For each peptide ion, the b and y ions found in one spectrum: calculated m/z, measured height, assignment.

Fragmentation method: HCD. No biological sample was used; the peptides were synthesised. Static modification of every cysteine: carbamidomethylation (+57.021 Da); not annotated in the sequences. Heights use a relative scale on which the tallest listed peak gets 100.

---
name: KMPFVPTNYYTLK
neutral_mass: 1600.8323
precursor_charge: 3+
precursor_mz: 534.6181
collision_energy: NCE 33
msms:
  147.113: 35  # y1
  260.143: 16  # b2
  260.197: 19  # y2
  350.696: 2  # b6 2+
  357.195: 8  # b3
  361.245: 37  # y3
  401.211: 2  # y6 2+
  500.261: 100  # y8 2+
  504.264: 91  # b4
  524.308: 38  # y4
  549.795: 1  # y9 2+
  603.332: 66  # b5
  687.371: 25  # y5
  737.376: 1  # y12 2+
  801.433: 48  # b7
  902.462: 40  # y7
  915.476: 2  # b8
  999.515: 46  # y8

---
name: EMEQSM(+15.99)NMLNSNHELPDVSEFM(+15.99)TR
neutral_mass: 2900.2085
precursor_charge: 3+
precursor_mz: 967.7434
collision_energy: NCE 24
msms:
  175.119: 7  # y1
  261.090: 17  # b2
  390.133: 7  # b3
  518.192: 9  # b4
  549.250: 57  # y9 2+
  570.270: 11  # y4
  738.843: 12  # y12 2+
  786.345: 27  # y6
  839.380: 42  # y14 2+
  846.327: 7  # b14 2+
  885.413: 12  # y7
  896.402: 59  # y15 2+
  902.869: 14  # b15 2+
  952.944: 55  # y16 2+
  1018.464: 36  # y17 2+
  1075.486: 49  # y18 2+
  1097.493: 100  # y9
  1110.426: 8  # b9
  1149.003: 36  # y19 2+
  1192.519: 89  # y20 2+
  1210.577: 9  # y10
  1256.549: 20  # y21 2+
  1321.070: 25  # y22 2+

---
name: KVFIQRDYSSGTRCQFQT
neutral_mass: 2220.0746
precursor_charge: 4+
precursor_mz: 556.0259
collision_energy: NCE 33
msms:
  120.066: 100  # y1
  228.171: 20  # b2
  248.124: 8  # y2
  375.239: 5  # b3
  444.259: 8  # b7 2+
  513.607: 5  # b13 3+
  525.790: 8  # b8 2+
  566.951: 15  # b14 3+
  569.306: 10  # b9 2+
  609.637: 85  # b15 3+
  612.822: 5  # b10 2+
  641.333: 3  # b11 2+
  658.660: 23  # b16 3+
  701.346: 5  # b17 3+
  849.923: 20  # b14 2+
  913.952: 23  # b15 2+
  923.929: 20  # y15 2+
  987.486: 10  # b16 2+

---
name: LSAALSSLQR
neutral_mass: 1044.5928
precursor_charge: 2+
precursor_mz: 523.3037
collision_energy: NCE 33
msms:
  175.119: 17  # y1
  201.123: 31  # b2
  272.160: 14  # b3
  303.178: 8  # y2
  343.198: 25  # b4
  352.208: 4  # y6 2+
  416.262: 10  # y3
  423.246: 2  # y8 2+
  456.282: 3  # b5
  503.294: 27  # y4
  543.314: 2  # b6
  590.326: 100  # y5
  703.410: 73  # y6
  743.430: 2  # b8
  774.447: 59  # y7
  845.484: 69  # y8
  932.516: 51  # y9

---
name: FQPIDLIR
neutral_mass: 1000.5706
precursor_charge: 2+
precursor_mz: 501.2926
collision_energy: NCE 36
msms:
  175.119: 12  # y1
  276.134: 12  # b2
  288.203: 3  # y2
  363.729: 6  # y6 2+
  401.287: 24  # y3
  516.314: 19  # y4
  629.398: 12  # y5
  726.451: 100  # y6

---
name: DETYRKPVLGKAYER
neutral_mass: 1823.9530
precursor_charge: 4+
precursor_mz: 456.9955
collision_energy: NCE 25
msms:
  245.077: 17  # b2
  269.635: 6  # y4 2+
  304.162: 6  # y2
  344.866: 17  # y9 3+
  418.735: 11  # y7 2+
  467.225: 17  # y3
  493.953: 17  # y12 3+
  516.795: 28  # y9 2+
  527.635: 100  # y13 3+
  538.262: 11  # y4
  570.649: 6  # y14 3+
  644.356: 11  # b11 2+

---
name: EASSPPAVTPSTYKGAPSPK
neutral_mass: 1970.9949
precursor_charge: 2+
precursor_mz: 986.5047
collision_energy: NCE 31
msms:
  201.087: 2  # b2
  244.166: 5  # y2
  288.119: 1  # b3
  375.151: 1  # b4
  428.250: 6  # y4
  472.204: 1  # b5
  499.287: 1  # y5
  556.309: 5  # y6
  640.294: 3  # b7
  684.404: 2  # y7
  739.362: 6  # b8
  750.906: 5  # y15 2+
  799.433: 100  # y16 2+
  840.410: 2  # b9
  842.949: 4  # y17 2+
  847.467: 1  # y8
  886.465: 2  # y18 2+
  1132.600: 21  # y11
  1233.647: 20  # y12
  1332.716: 5  # y13
  1403.753: 2  # y14
  1500.806: 9  # y15
  1597.858: 3  # y16

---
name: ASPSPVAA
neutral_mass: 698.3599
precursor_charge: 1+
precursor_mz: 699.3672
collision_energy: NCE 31
msms:
  161.092: 4  # y2
  256.129: 5  # b3
  343.161: 9  # b4
  357.213: 100  # y4
  444.245: 7  # y5
  539.282: 10  # b6
  541.298: 47  # y6
  610.320: 8  # b7

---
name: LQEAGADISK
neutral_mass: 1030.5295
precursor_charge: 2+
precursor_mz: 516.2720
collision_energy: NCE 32
msms:
  147.113: 18  # y1
  234.145: 30  # y2
  242.150: 53  # b2
  331.179: 5  # y7 2+
  347.229: 23  # y3
  371.193: 11  # b3
  442.230: 3  # b4
  462.256: 18  # y4
  499.251: 1  # b5
  533.293: 10  # y5
  590.314: 41  # y6
  661.352: 56  # y7
  685.315: 1  # b7
  790.394: 100  # y8
  918.453: 7  # y9

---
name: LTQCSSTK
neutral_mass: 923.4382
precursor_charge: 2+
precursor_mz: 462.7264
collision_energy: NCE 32
msms:
  147.113: 35  # y1
  215.139: 30  # b2
  248.160: 10  # y2
  335.193: 23  # y3
  355.661: 3  # y6 2+
  406.184: 11  # y7 2+
  422.225: 32  # y4
  582.255: 74  # y5
  710.314: 74  # y6
  811.361: 100  # y7

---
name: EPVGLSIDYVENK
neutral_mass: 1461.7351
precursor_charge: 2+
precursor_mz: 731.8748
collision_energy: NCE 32
msms:
  147.113: 8  # y1
  227.103: 9  # b2
  261.156: 31  # y2
  326.171: 2  # b3
  383.193: 4  # b4
  390.198: 27  # y3
  489.267: 22  # y4
  496.277: 3  # b5
  652.330: 26  # y5
  667.354: 6  # y12 2+
  767.357: 40  # y6
  811.420: 3  # b8
  880.441: 27  # y7
  967.473: 100  # y8
  974.483: 3  # b9
  1073.551: 2  # b10
  1080.557: 13  # y9
  1137.579: 47  # y10
  1236.647: 13  # y11

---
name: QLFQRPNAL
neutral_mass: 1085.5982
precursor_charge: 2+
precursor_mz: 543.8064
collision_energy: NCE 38
msms:
  132.102: 14  # y1
  203.139: 6  # y2
  242.150: 11  # b2
  389.218: 5  # b3
  414.235: 12  # y4
  478.259: 9  # b8 2+
  570.336: 21  # y5
  698.394: 33  # y6
  770.431: 1  # b6
  845.463: 100  # y7
  884.474: 1  # b7
  958.547: 13  # y8

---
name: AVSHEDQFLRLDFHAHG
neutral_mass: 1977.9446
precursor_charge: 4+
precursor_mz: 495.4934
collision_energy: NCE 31
msms:
  171.113: 31  # b2
  211.101: 10  # y4 2+
  213.098: 44  # y2
  258.145: 3  # b3
  284.135: 16  # y3
  284.635: 44  # y5 2+
  395.204: 4  # b4
  421.194: 10  # y4
  476.741: 6  # y8 2+
  533.283: 16  # y9 2+
  568.263: 7  # y5
  574.610: 35  # y14 3+
  603.620: 100  # y15 3+
  606.817: 17  # y10 2+
  636.643: 18  # y16 3+
  639.273: 8  # b6
  670.847: 13  # y11 2+
  706.352: 28  # b12 2+
  728.360: 15  # y12 2+
  767.332: 7  # b7
  792.881: 28  # y13 2+
  848.416: 6  # b14 2+
  861.411: 6  # y14 2+

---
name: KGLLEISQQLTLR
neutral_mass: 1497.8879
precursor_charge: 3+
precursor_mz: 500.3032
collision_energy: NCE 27
msms:
  175.119: 12  # y1
  195.129: 1  # y3 2+
  251.671: 5  # y4 2+
  271.171: 4  # b5 2+
  288.203: 16  # y2
  299.208: 5  # b3
  315.700: 4  # y5 2+
  327.713: 5  # b6 2+
  371.229: 22  # b7 2+
  379.730: 5  # y6 2+
  389.251: 83  # y3
  412.292: 15  # b4
  423.246: 6  # y7 2+
  435.258: 7  # b8 2+
  479.788: 1  # y8 2+
  499.287: 9  # b9 2+
  502.335: 100  # y4
  541.334: 73  # b5
  555.830: 2  # b10 2+
  606.353: 2  # b11 2+
  630.393: 91  # y5
  654.419: 77  # b6
  741.451: 41  # b7
  758.452: 26  # y6
  845.484: 14  # y7
  869.509: 26  # b8
  958.568: 1  # y8
  997.568: 19  # b9